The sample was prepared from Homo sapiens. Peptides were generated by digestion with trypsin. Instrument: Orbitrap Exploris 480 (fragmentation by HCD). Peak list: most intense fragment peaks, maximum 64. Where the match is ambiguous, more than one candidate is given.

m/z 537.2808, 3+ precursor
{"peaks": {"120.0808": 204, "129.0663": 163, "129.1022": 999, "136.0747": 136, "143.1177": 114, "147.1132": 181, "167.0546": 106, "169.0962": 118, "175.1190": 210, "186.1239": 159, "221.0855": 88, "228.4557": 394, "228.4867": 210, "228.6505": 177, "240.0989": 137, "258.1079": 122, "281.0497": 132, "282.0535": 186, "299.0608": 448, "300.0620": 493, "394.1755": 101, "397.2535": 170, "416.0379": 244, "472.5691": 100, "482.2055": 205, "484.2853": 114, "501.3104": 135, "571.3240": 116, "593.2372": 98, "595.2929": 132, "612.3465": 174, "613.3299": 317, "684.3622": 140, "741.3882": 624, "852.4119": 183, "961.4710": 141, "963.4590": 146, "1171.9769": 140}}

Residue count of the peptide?
Length: 16 residues.

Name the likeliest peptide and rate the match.
- GKGLGAQEQGATDHIK, probability 0.99

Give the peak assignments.
y(1)-H2O+ 129.10; y(1)+ 147.11; b(2)-NH3+ 169.10; b(2)+ 186.12; y(3)+ 397.25; b(6)+ 484.29; b(7)+ 612.35; y(5)+ 613.33; y(6)+ 684.36; b(8)+ 741.39; b(9)-NH3+ 852.41

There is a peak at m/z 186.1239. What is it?
You are looking at b(2)+ at m/z 186.1239, which corresponds to the first 2 residues (GK), charge 1+.

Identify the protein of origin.
PIN2/TERF1-interacting telomerase inhibitor 1 (PINX1, Q96BK5), residues 42 to 57.

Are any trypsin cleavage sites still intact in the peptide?
No cut occurred after K2, so the count is 1.

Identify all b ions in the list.
b2, b6, b7 and b8.